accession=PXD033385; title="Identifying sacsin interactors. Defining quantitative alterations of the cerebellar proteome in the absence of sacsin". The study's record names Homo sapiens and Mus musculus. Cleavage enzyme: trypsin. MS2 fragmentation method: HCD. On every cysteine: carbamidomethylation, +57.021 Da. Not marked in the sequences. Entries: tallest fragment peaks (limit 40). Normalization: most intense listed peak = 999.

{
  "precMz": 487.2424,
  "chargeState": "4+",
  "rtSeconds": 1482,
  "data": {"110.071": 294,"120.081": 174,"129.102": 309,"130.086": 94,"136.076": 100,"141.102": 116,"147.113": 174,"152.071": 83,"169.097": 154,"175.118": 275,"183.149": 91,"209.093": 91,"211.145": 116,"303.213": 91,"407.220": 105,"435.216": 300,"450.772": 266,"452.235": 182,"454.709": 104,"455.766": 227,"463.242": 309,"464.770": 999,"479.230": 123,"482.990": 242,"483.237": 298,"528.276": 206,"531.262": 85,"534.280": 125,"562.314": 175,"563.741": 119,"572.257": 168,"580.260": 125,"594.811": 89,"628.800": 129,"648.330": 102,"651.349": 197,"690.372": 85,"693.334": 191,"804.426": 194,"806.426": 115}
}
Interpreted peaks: 175.118 [y1] | 303.213 [y2] | 463.242 [y3] | 562.314 [y4] | 690.372 [y5] | 528.276 [y8++] | 435.216 [b3] | 534.280 [b4] | 648.330 [b5] | 572.257 [b9++] | 628.800 [b10++] | 563.741 [b9-NH3++] | 407.220 [a3] | 482.990 [prec-NH3++++] | 110.071 [H immonium] | 120.081 [F immonium] | 483.237 [prec-NH3++++ isotope]
Likeliest peptide: RMFVNNEHDLQVCKR 0.99
PTMs: only the fixed ones | Chemical formula: C81H132N28O24S2 | Precursor mass error: -0.3 ppm | Matched intensity: 43% | Backbone bonds with an ion: 10 of 14 | Order taken from the database: R1-F3, N6-E7, H8-D9